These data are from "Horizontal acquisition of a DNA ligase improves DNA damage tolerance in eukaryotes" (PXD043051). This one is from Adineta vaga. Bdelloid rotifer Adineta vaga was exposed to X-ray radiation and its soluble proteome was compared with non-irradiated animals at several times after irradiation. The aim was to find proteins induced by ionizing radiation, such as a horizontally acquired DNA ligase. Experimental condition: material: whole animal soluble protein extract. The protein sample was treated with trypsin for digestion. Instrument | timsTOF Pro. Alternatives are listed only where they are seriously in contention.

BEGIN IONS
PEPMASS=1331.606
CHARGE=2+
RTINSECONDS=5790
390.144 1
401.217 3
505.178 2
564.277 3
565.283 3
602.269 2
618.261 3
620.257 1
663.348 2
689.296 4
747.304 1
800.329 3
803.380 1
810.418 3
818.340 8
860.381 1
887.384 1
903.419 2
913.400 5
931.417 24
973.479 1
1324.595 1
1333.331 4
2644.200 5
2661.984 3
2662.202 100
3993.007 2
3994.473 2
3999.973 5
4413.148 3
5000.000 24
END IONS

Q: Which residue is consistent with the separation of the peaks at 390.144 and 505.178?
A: Observed difference: 115.034. Matching residue: aspartate (D). Residue mass: 115.027.

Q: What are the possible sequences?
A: C(cam)QTDIAEIPSQWMEYFVYEPR [firm, 99%]

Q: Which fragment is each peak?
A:
ion	m/z
p	2662.20
b8	931.42
b7	818.34
b8-H2O	913.40
b6	689.30
y6	810.42
b5	618.26
y4	564.28
b7-H2O	800.33
y3	401.22
y5	663.35
b4	505.18
y7	973.48
b3	390.14

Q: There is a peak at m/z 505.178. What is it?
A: Identity of m/z 505.178: b4 - the first 4 residues (CQTD), charge 1+.

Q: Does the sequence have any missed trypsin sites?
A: Missed cleavages: none.